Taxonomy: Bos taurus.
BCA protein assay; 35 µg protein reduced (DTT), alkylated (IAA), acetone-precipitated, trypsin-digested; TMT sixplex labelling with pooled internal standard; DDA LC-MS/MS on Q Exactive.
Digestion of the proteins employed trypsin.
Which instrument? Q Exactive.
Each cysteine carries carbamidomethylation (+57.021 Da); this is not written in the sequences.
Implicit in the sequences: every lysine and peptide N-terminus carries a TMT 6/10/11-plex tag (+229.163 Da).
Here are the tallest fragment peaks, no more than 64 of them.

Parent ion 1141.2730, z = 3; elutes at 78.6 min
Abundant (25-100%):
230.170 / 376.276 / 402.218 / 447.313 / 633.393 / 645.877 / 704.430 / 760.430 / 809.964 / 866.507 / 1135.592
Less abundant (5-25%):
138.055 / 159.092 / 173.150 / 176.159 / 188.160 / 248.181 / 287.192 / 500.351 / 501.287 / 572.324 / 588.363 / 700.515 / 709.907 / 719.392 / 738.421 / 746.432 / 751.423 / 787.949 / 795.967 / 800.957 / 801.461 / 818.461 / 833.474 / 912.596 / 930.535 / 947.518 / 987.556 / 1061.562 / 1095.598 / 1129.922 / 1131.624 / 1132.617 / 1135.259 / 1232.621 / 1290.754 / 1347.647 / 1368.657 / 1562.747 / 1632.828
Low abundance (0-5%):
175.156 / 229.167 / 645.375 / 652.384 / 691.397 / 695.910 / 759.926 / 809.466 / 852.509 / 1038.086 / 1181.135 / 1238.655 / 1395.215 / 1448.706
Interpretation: GDVAFVKDQTVIQNTDGNNNEAWAK (99%)
Modified residues: only the fixed ones
Elemental formula: C141[13C]12H240N37[15N]3O48
Theoretical neutral mass: 3420.7882 Da
Intensity explained: 81%
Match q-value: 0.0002
Taxon: Bos taurus
Precursor neutral mass: 3420.797 Da
Fragment assignments: {"159.092": "immonium W", "230.170": "cleaved tag", "287.192": "b1+", "376.276": "y1+", "402.218": "b2+", "447.313": "y2+", "501.287": "b3+", "572.324": "b4+", "588.363": "b7++", "633.393": "y3+", "645.877": "b8++", "691.397": "a5+", "704.430": "y4+", "709.907": "b9++", "719.392": "b5+", "751.423": "b10-H2O++", "760.430": "b10++", "800.957": "b11-H2O++", "801.461": "b11-H2O++ isotope", "809.964": "b11++", "818.461": "b6+", "833.474": "y5+", "866.507": "b12++", "930.535": "b13++", "947.518": "y6+", "987.556": "b14++", "1038.086": "b15++", "1061.562": "y7+", "1095.598": "b16++", "1135.259": "parent-H2O+++", "1135.592": "parent-NH3+++", "1181.135": "b18++", "1232.621": "y9+", "1290.754": "b8+", "1347.647": "y10+", "1395.215": "b22++", "1448.706": "y11+", "1562.747": "y12+"}